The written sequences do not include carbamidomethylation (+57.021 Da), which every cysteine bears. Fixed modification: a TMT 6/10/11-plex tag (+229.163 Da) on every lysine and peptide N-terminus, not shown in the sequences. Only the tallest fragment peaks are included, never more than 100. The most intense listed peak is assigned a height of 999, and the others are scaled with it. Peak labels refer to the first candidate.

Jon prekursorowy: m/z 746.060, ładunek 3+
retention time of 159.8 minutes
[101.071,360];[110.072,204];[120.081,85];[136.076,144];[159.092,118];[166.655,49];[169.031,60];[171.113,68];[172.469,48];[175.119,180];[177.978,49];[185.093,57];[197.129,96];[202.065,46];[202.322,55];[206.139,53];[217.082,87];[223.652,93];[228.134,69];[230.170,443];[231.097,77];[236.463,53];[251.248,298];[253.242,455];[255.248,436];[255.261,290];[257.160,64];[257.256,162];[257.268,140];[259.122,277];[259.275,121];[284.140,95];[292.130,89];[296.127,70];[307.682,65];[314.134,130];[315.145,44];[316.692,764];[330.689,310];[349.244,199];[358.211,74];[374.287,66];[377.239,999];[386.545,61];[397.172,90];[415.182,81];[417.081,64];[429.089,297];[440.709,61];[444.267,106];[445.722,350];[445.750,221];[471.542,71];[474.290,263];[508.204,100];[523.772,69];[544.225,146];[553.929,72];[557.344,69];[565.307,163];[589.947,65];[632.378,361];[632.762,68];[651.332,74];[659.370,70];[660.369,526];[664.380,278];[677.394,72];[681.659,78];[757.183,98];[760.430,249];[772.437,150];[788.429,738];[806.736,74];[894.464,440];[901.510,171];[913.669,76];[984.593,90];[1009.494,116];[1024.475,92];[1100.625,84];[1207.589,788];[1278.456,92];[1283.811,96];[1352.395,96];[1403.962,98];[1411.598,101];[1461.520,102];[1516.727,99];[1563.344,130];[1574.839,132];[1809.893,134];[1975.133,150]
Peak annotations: 101.071 immonium Q; 120.081 immonium F; 136.076 immonium Y; 159.092 immonium W; 175.119 y_1; 228.134 int(VAG); 230.170 cleaved tag; 257.160 y_2-NH3; 292.130 int(AGY); 314.134 int(PTD); 349.244 a_1; 377.239 b_1; 415.182 int(PTDT); 474.290 b_2; 544.225 int(PTDTE); 565.307 y_5; 632.378 a_3; 660.369 b_3; 664.380 y_6; 760.430 a_4; 788.429 b_4; 894.464 y_8; 901.510 b_5; 1009.494 y_9; 1207.589 y_11
ID: FPWQLQPTDTEVAGYVR
Match probability: 0.99
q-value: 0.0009
Observed mass: 2235.158 Da
Order taken from the database: P7-T8, T10-E11, A13-V16

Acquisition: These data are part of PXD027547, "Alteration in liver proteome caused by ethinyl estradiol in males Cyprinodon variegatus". Organism(s): Cyprinodon variegatus. Sample details: run type: fraction series; material: liver; sex: male; TMT mix: 5 ethinyl estradiol 100 ng/L pools and 5 solvent control (DMSO) pools; time: 7 days exposure. Digest: trypsin. Run on LTQ Orbitrap Elite.